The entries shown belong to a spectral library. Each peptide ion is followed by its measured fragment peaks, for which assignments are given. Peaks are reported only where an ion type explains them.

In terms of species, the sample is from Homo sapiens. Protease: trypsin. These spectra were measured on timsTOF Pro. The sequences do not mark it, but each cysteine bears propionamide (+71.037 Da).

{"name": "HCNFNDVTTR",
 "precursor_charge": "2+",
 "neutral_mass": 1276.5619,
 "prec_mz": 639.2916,
 "msms": [[312.114, 48, "b2"], [360.190, 9, "y3-17"], [377.214, 16, "y3"], [408.151, 8, "b3-18"], [476.285, 53, "y4"], [570.758, 9, "y9(2+)"], [573.230, 8, "b4"], [591.309, 24, "y5"], [630.283, 25, "parent-18(2+)"], [630.783, 53, "parent-17(2+)"], [687.269, 12, "b5"], [705.353, 28, "y6"], [802.299, 21, "b6"], [852.421, 44, "y7"], [949.433, 7, "y8-17"], [966.465, 63, "y8"], [1123.491, 10, "y9-17"], [1140.508, 100, "y9"]]}
Estimated confidence: 99%

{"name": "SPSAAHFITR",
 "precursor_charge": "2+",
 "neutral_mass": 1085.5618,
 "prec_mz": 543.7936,
 "msms": [[254.114, 8, "b3-18"], [272.122, 6, "b3"], [276.168, 11, "y2"], [285.135, 5, "internal-HF"], [325.153, 10, "b4-18"], [327.165, 3, "internal-PSAA"], [337.194, 9, "y5(2+)"], [343.161, 5, "b4"], [386.205, 7, "a5"], [389.252, 15, "y3"], [396.186, 5, "b5-18"], [399.229, 5, "y7-18(2+)"], [408.232, 9, "y7(2+)"], [414.198, 3, "b5"], [427.208, 5, "internal-AAHF"], [442.742, 9, "y8-18(2+)"], [451.750, 13, "y8(2+)"], [464.226, 4, "internal-PSAAH"], [500.273, 48, "y9(2+)"], [519.297, 3, "y4-17"], [523.266, 8, "a6"], [533.245, 5, "b6-18"], [534.788, 5, "parent-18(2+)"], [536.320, 76, "y4"], [551.255, 9, "b6"], [673.379, 85, "y5"], [744.415, 64, "y6"], [815.455, 41, "y7"], [884.468, 7, "y8-18"], [885.464, 15, "y8-17"], [902.484, 100, "y8"]]}
Estimated confidence: 99%